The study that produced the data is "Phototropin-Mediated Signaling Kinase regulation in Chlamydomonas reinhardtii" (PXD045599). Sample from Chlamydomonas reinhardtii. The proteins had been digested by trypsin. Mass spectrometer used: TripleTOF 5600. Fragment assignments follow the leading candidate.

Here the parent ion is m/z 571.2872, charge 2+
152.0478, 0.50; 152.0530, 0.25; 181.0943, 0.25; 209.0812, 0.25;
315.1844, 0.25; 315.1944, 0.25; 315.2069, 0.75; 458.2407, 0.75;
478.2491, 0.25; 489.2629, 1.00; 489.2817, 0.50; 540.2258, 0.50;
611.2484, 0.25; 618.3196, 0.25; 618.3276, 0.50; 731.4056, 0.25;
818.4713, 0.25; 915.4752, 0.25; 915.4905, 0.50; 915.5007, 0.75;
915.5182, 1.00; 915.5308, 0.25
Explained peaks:
315.2069 y(3) +PAK
489.2629 y(5) +SS
618.3196 y(6) +E
731.4056 y(7) +L
915.4752 y(9) +PS
458.2407 y(9) 2+
Putative peptide: EPPSLESSPAK
Est. probability: 99%
PTMs: none | Chemical formula: C49H80N12O19 | Matched intensity: 33% | Backbone bonds with an ion: 5 of 10 | Source protein: BSD domain-containing protein (CHLRE_06g291250v5, A0A2K3DQA4) | Location: 414-424 | Taxon: Chlamydomonas reinhardtii | Precursor neutral mass: 1140.560 Da